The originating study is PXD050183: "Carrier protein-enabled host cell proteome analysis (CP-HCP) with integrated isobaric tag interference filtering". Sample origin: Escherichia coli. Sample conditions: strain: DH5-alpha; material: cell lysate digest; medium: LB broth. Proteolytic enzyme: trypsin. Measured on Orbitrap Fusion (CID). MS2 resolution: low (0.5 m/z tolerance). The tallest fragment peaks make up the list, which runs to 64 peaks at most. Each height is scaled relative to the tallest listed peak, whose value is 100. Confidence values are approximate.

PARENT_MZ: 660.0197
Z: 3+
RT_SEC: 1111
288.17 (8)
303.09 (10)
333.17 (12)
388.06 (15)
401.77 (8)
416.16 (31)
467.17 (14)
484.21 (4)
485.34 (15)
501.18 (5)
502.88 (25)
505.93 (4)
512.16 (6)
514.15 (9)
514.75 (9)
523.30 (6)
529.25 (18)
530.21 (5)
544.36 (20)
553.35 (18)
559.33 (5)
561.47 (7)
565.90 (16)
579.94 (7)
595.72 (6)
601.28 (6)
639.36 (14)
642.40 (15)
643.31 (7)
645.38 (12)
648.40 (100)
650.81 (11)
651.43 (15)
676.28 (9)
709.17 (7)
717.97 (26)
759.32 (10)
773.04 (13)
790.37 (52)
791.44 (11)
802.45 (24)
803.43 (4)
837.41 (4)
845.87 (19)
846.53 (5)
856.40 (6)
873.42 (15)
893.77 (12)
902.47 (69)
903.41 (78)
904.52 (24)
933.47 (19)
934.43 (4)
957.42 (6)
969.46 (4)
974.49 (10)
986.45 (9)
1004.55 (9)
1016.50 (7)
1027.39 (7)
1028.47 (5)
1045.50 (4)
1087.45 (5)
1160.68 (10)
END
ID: (tmt)-AIAPGYMATNNTQQLR - near certain
Mods: a TMT 6/10/11-plex tag on the N-terminus; Chemical formula: C82[13C]4H141N24[15N]O26S; Theoretical neutral mass: 1977.0305 Da; Explained intensity: 42%; Protein match: 2-dehydro-3-deoxy-D-gluconate 5-dehydrogenase (kduD, P37769); Protein's organism: Escherichia coli; Neutral mass: 1977.037 Da
Explained peaks: 288.17 = y2 | 416.16 = y3 | 544.36 = y4 | 645.38 = y5 | 759.32 = y6 | 873.42 = y7 | 974.49 = y8 | 1045.50 = y9 | 523.30 = y9^2 | 485.34 = b3 | 639.36 = b5 | 802.45 = b6 | 933.47 = b7 | 1004.55 = b8 | 502.88 = b8^2 | 553.35 = b9^2 | 717.97 = b12^2 | 845.87 = b14^2 | 902.47 = b15^2 | 856.40 = y7-NH3 | 957.42 = y8-NH3 | 579.94 = y10-H2O^2 | 601.28 = b10-H2O^2 | 773.04 = b13-H2O^2 | 803.43 = b6 M+1 | 934.43 = b7 M+1